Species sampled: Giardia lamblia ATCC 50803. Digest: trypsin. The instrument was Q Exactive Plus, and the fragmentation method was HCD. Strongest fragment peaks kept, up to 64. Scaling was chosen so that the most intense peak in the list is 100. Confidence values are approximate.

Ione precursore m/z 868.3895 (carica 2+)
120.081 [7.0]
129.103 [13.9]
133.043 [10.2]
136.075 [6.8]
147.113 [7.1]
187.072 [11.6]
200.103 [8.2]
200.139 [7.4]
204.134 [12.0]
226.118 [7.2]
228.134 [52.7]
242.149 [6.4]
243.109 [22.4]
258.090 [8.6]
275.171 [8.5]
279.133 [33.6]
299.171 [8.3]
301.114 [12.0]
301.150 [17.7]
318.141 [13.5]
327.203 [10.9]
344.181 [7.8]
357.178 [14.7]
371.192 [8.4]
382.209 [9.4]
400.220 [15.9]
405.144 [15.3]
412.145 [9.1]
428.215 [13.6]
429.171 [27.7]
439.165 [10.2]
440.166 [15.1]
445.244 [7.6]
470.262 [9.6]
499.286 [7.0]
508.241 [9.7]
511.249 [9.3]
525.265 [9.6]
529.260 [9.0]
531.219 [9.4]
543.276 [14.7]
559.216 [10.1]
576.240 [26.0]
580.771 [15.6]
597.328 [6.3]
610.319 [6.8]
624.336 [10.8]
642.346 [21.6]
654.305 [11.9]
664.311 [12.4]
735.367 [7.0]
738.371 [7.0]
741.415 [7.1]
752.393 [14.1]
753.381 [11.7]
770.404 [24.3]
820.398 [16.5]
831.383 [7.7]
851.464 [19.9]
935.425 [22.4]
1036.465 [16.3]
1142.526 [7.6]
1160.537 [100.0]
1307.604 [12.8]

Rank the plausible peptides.
DANQFPQN(deam)GVC(cam)SAAAGK
Reliability: 99%

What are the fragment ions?
immonium F (120.081) | y1-H2O+ (129.103) | immonium C(cam) (133.043) | y1+ (147.113) | b2+ (187.072) | int(AAG) (200.103) | y2+ (204.134) | y3+ (275.171) | b3+ (301.114) | int(SAAA) (301.150) | y5-NH3+ (400.220) | b4-NH3+ (412.145) | b4+ (429.171) | b5-NH3+ (559.216) | b5+ (576.240) | y12++ (580.771) | y13++ (654.305) | y7+ (664.311) | y9+ (820.398) | y10+ (935.425) | y12-H2O+ (1142.526) | y12+ (1160.537) | y13+ (1307.604)